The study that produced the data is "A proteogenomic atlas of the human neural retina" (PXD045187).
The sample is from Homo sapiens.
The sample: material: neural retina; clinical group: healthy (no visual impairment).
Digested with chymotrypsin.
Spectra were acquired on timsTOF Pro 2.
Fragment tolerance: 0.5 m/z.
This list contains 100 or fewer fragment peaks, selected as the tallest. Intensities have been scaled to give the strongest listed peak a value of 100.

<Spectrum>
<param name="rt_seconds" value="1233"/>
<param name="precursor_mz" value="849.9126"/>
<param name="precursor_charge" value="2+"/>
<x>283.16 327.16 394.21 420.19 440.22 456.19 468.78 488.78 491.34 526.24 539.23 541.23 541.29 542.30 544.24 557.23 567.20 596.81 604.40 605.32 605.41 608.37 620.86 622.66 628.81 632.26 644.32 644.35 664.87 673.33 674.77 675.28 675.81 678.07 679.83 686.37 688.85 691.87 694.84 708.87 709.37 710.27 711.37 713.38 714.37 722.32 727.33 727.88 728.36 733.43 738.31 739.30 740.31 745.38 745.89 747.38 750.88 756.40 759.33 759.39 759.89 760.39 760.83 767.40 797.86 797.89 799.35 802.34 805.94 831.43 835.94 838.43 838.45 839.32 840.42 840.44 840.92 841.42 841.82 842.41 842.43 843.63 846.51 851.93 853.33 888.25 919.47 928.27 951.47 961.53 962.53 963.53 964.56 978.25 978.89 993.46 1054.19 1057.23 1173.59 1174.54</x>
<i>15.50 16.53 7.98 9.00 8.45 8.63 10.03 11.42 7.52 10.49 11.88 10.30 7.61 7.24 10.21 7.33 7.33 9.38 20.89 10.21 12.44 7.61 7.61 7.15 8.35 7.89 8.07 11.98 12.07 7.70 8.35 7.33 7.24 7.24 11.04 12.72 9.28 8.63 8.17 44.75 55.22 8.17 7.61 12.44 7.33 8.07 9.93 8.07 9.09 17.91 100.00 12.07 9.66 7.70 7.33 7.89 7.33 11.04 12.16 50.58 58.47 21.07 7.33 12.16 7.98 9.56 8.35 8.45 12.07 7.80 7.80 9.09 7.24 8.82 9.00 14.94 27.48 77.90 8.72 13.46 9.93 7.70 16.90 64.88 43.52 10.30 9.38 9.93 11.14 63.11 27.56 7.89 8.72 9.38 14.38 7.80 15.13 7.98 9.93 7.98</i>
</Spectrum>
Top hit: YKKALELDPDNETY, 99%
Calculated monoisotopic mass: 1697.8148 Da; Error: -2.5 ppm; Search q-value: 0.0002; Source protein: Small glutamine-rich tetratricopeptide repeat-containing protein alpha (SGTA, O43765); Location: 182-195; Taxon: Homo sapiens; Measured neutral mass: 1697.811 Da
Marked peaks: 283.16 (y_2) | 394.21 (y_3-H2O) | 420.19 (b_3) | 491.34 (b_4) | 526.24 (y_4) | 604.40 (b_5) | 605.32 (b_5 isotope) | 708.87 (b_12^2) | 733.43 (b_6) | 738.31 (y_6) | 739.30 (y_6 isotope) | 759.39 (b_13^2 or y_13-H2O^2) | 840.92 (parent-H2O^2) | 846.51 (b_7) | 853.33 (y_7) | 961.53 (b_8) | 962.53 (b_8 isotope) | 1173.59 (b_10) | 1174.54 (b_10 isotope)